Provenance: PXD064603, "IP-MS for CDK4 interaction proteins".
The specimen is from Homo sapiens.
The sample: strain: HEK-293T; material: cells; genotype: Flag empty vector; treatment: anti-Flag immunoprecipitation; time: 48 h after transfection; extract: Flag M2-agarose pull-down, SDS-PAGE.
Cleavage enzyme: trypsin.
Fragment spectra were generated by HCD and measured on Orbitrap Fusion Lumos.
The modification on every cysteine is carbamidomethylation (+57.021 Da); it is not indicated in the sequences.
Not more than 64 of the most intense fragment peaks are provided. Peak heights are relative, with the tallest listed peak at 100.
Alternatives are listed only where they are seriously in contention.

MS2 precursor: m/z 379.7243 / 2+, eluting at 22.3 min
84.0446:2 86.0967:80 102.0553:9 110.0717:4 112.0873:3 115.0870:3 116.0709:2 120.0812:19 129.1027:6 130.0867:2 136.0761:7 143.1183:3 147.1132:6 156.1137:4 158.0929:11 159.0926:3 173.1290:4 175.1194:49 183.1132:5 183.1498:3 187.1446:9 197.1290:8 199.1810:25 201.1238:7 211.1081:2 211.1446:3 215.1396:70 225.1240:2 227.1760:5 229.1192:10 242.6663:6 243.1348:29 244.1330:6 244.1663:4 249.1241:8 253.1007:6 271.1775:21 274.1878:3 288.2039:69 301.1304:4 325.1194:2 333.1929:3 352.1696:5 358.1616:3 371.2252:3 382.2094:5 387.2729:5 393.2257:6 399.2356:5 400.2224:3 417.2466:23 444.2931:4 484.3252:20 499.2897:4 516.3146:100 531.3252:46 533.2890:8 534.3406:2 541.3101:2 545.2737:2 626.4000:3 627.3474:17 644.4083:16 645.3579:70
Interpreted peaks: no ion series assigned
Best candidate: not identified
Measured neutral mass: 757.434 Da